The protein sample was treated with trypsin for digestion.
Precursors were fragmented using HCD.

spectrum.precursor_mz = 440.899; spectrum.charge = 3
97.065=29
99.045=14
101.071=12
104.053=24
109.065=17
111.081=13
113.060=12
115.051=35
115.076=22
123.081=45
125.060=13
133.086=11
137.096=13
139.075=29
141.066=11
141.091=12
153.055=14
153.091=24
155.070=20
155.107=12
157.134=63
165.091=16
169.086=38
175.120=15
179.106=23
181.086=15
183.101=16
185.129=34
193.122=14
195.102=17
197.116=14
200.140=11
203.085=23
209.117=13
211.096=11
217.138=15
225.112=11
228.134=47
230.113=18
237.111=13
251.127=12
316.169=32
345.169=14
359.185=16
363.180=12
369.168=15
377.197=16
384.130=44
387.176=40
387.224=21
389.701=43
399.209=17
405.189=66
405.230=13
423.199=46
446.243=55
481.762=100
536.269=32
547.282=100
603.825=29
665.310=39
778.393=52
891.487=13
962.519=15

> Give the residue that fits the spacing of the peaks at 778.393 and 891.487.
The residue matching the gap of 113.094 is leucine or isoleucine (L/I), residue mass 113.084.

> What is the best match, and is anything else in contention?
[+43.0058]-ALMAILEHSHR
Assignment confidence: 99%
Alternatives: nothing close

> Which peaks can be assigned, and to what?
{"y1 +R": 175.120, "y3 +SH": 399.209, "y4 +H": 536.269, "y5 +E": 665.310, "y6 +L": 778.393, "y6^2+": 389.701, "y7 +I": 891.487, "y7^2+": 446.243, "y8 +A": 962.519, "y8^2+": 481.762, "y9^2+ +M": 547.282, "y10^2+ +L": 603.825, "b1 +[+43.0058]-A": 115.051, "b2 +L": 228.134, "a2": 200.140, "internal-LMA": 316.169, "immonium M": 104.053}

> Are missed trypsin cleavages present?
It has none.

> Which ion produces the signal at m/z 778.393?
At m/z 778.393: y6, corresponding to the last 6 residues (LEHSHR), charge 1+.

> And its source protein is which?
General transcription factor II-I repeat domain-containing protein 1 (GTF2IRD1, Q9UHL9), residues 185 to 195.